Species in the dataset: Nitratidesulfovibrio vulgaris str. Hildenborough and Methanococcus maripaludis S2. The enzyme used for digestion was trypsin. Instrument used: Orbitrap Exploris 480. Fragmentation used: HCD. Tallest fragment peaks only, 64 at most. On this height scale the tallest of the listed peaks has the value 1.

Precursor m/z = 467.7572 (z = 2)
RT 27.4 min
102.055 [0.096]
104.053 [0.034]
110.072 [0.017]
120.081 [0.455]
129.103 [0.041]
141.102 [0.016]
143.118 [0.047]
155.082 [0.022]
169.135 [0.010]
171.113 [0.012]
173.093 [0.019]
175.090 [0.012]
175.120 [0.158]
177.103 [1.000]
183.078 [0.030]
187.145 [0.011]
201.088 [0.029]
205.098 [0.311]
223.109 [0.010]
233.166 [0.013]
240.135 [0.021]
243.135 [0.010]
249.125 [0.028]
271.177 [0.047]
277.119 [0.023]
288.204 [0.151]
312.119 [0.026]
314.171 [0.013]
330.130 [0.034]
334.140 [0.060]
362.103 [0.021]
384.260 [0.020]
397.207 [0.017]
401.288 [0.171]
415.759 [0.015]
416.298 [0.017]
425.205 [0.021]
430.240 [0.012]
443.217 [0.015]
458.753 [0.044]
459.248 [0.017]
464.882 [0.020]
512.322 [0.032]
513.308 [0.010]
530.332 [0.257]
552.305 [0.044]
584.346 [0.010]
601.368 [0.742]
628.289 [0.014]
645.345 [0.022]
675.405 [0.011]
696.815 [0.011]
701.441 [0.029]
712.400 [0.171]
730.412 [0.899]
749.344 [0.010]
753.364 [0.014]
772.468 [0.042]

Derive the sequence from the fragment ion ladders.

Charge 2+ and m/z 467.7572 put the neutral mass of the precursor at 933.500 Da.

y ions in order from the C-terminus, measured from water plus a proton (19.018):
y1 175.120: +156.102 = R
y2 288.204: +113.084 = L/I
y3 401.288: +113.084 = L/I
y4 530.332: +129.044 = E
y5 601.368: +71.036 = A
y6 730.412: +129.044 = E
Delta (MH+ - last y): 204.10 = possibly F + G

From the N-terminus, the b series, with one proton (1.007) as its origin:
b2 205.098: +204.091 = possibly F + G
b3 334.140: +129.042 = E

Result: <gap 204.091>EAELLR, incomplete where a mass is shown. I and L are not distinguished.

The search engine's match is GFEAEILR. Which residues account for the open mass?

- GF: calculated 204.090, observed 204.091
Whole peptide: calculated 933.492 Da, measured 933.500.

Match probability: 99%
Fragment ions: 102.055 [Imm-E] | 120.081 [Imm-F] | 173.093 [internal EA-CO] | 175.120 [y_1] | 177.103 [a_2] | 183.078 [internal EA-H2O] | 201.088 [internal EA] | 205.098 [b_2] | 243.135 [internal EI] | 249.125 [internal FE-CO] | 271.177 [y_2-NH3] | 277.119 [internal FE] | 288.204 [y_2] | 312.119 [internal EAE-H2O] | 314.171 [internal AEI] | 330.130 [internal EAE] | 334.140 [b_3] | 384.260 [y_3-NH3] | 401.288 [y_3] | 430.240 [y_7-H2O^2+] | 443.217 [internal EAEI] | 458.753 [p-H2O^2+] | 512.322 [y_4-H2O] | 513.308 [y_4-NH3] | 530.332 [y_4] | 584.346 [y_5-NH3] | 601.368 [y_5] | 712.400 [y_6-H2O] | 730.412 [y_6]